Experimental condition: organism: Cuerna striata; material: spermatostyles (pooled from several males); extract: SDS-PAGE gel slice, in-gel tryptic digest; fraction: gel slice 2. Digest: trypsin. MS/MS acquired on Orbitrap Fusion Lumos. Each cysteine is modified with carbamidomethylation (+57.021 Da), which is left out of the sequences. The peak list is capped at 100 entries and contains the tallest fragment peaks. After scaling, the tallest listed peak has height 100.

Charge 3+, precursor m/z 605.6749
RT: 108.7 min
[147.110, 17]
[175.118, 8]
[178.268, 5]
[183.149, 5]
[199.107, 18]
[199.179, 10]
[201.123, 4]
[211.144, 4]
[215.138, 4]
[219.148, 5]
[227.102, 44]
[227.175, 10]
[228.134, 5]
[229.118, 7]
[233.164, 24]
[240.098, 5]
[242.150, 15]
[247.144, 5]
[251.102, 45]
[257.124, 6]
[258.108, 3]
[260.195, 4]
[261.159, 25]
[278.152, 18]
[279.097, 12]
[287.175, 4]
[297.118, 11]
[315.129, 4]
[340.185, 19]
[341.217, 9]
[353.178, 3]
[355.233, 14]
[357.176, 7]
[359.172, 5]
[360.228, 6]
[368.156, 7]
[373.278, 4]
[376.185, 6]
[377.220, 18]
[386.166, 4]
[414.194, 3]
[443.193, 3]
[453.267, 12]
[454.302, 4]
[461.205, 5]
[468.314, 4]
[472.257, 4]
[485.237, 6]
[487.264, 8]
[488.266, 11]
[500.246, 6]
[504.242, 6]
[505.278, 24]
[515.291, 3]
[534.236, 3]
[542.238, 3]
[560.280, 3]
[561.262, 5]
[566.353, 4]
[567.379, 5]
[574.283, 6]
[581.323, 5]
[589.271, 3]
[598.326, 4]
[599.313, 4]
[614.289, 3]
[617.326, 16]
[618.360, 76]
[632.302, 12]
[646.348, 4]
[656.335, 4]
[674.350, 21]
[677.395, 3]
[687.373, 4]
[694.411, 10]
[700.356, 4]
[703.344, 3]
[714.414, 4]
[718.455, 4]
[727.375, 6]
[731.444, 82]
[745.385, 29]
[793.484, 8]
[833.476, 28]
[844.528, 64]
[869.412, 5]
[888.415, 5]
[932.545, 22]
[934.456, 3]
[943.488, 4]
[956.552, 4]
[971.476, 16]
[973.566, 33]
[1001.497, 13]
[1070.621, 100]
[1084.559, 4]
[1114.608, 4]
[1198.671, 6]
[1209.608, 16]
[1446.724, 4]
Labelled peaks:
  1070.621 y9
  731.444 y6
  618.360 y5
  844.528 y7
  227.102 int(PE)
  973.566 y8
  745.385 b7
  261.159 b2
  233.164 a2
  505.278 y4
  674.350 b6
  340.185 int(PEI)
  377.220 y3
  199.107 int(PE-28)
  278.152 y2
  147.110 y1
  971.476 b9
  617.326 b5
  242.150 int(LQ)
  355.233 int(ILQ)
  453.267 int(PEII)
  297.118 int(EQG-18)
  199.179 int(II-28)
  227.175 int(II)
  694.411 int(PEIILQ)
  341.217 int(LQV)
  487.264 y4-18
  229.118 int(VE)
  357.176 int(VEQ)
  1198.671 y11
  257.124 int(QGA)
  360.228 b3
  376.185 int(FVE)
  504.242 int(FVEQ)
  727.375 b7-18
  240.098 int(EQ-18)
  247.144 int(FV)
  228.134 int(QV)
  219.148 int(FV-28)
  359.172 int(QVM)
  714.414 y6-17
  566.353 int(PEIIL)
  646.348 a6
  1084.559 b10
  201.123 int(VE-28)
  472.257 int(LQVM)
  943.488 a9
  315.129 int(EQG)
  454.302 int(ILQV)
  599.313 b5-18
  956.552 y8-17
  656.335 b6-18
  386.166 int(EQGA)
  468.314 int(IILQ)
  258.108 int(EQ)
  414.194 int(VEQG)
Sequence: IFVEQGAPEIILQVMK - very high
Modified residues: none
Chemical formula: C84H139N19O23S
Monoisotopic mass: 1814.0012 Da
Precursor mass error: +0.9 ppm
Intensity explained: 73%
Backbone bonds with an ion: 13 of 15
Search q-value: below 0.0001
Stretches of unproven order: I1-F2, E4-Q5